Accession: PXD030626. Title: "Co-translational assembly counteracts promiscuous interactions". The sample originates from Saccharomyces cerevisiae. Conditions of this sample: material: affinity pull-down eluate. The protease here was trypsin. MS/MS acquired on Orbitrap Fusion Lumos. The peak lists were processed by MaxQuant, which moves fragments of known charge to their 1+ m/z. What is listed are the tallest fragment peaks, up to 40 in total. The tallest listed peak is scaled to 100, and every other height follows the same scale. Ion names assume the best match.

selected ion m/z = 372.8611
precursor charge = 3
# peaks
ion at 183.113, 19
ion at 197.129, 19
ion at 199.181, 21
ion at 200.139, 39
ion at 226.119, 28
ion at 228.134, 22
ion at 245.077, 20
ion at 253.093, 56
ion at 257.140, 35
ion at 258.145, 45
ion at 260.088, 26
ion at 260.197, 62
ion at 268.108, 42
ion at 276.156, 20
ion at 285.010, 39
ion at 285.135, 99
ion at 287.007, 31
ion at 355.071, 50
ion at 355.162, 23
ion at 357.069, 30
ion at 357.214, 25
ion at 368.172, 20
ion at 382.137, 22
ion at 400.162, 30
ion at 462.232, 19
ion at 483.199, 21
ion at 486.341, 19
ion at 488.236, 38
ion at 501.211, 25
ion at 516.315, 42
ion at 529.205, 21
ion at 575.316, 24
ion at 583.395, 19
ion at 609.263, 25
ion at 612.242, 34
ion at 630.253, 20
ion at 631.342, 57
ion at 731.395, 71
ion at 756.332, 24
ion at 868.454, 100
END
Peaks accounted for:
- 260.20: y2
- 731.40: y6
- 868.45: y7
- 501.21: b4
- 630.25: b5
- 357.21: y3-17
- 368.17: b3-18
- 483.20: b4-18
- 612.24: b5-18
- 382.14: internal HDE
- 400.16: internal FHD
- 529.21: internal FHDE
First choice: TFHDELNLK
ID confidence: very high
Other contenders: none
Modified residues: none
Elemental formula: C50H77N13O16
Mass error: +0.3 ppm
Bonds covered: 5 of 8
From protein: Nucleoporin NUP188 (NUP188, P52593)
Location: 1121-1129
Measured neutral mass: 1115.561 Da